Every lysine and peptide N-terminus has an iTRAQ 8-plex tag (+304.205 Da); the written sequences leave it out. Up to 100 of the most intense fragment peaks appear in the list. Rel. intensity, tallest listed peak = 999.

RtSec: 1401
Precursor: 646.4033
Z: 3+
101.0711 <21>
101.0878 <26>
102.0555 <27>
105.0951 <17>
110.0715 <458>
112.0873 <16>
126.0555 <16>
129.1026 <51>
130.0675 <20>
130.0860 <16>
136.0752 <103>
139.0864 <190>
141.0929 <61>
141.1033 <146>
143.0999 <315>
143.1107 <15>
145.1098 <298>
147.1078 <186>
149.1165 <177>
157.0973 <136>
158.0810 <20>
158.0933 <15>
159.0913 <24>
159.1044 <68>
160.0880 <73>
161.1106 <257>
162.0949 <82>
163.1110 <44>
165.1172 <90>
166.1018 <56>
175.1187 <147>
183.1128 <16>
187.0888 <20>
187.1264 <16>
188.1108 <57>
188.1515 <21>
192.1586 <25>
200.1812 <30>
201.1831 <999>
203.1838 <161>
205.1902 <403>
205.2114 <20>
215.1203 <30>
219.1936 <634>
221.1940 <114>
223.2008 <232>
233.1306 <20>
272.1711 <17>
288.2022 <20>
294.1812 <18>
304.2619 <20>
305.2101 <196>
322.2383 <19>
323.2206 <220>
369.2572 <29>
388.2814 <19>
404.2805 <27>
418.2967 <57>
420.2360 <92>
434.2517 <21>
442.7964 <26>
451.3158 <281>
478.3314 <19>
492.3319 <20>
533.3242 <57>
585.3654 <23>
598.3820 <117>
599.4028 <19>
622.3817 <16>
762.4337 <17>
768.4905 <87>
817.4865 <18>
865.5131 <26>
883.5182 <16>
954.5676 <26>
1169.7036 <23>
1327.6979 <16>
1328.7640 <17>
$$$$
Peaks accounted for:
451.3158: y1 +K
598.3820: y2 +F
768.4905: y4 +GI
883.5182: y5 +D
954.5676: y6 +A
369.2572: b1²⁺ +K
442.7964: b2²⁺ +F
492.3319: b3²⁺ +V
1169.7036: b5 +AD
585.3654: b5²⁺
865.5131: y5-H2O
305.2101: tag ion
Ranking:
1. KFVADGIFK - 90%
Modified residues: only the fixed ones | Formula: C71[13C]21H149N20[15N]3O21 | Monoisotopic mass: 1936.1914 Da | Taxon: Acanthochromis polyacanthus | Order taken from the database: G6-I7

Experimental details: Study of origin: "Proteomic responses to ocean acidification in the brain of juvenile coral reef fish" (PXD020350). The sample material stems from Acanthochromis polyacanthus. Sample details: material: whole brain; time: juvenile, 5 weeks old; extract: protein, tryptic peptides, SCX fractionated; mixed channels: control and elevated CO2 (short-term, long-term, inter-generational) for sensitive and tolerant parental phenotypes. enzyme=trypsin. The measurements were made on Q Exactive HF.